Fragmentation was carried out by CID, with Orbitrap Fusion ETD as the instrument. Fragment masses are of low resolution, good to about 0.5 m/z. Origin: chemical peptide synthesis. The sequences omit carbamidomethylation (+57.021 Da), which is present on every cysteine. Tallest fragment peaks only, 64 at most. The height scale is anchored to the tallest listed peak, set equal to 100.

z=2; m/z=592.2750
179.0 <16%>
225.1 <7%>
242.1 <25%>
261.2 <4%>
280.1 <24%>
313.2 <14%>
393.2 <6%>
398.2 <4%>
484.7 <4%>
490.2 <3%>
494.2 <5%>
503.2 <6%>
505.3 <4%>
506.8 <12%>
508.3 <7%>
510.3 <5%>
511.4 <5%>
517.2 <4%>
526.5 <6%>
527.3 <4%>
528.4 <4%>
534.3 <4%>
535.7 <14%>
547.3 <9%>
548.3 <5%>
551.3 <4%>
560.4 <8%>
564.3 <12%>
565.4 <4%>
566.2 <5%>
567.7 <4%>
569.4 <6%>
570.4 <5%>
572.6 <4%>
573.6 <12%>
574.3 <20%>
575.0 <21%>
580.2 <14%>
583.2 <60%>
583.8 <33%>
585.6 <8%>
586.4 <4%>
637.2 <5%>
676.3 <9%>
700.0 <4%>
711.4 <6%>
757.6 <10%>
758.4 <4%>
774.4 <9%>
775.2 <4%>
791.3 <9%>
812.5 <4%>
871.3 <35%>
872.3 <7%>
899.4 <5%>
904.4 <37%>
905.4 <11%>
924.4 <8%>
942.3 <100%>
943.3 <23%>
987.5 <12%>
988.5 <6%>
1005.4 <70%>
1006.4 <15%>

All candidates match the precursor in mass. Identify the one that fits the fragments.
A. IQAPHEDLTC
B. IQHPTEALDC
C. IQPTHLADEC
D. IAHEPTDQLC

Answer: A
The b and y ions that match come to 17 for A, 6 for B, 7 for C and 5 for D.

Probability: 99%
Annotated peaks:
m/z 179.0: y1
m/z 280.1: y2
m/z 637.2: y5
m/z 774.4: y6
m/z 871.3: y7
m/z 942.3: y8
m/z 535.7: y9^2
m/z 242.1: b2
m/z 313.2: b3
m/z 547.3: b5
m/z 676.3: b6
m/z 791.3: b7
m/z 904.4: b8
m/z 1005.4: b9
m/z 490.2: y4-18
m/z 924.4: y8-18
m/z 225.1: b2-17
m/z 987.5: b9-18
m/z 583.2: p-18^2
m/z 775.2: y6 isotope
m/z 872.3: y7 isotope
m/z 905.4: b8 isotope
m/z 943.3: y8 isotope
m/z 1006.4: b9 isotope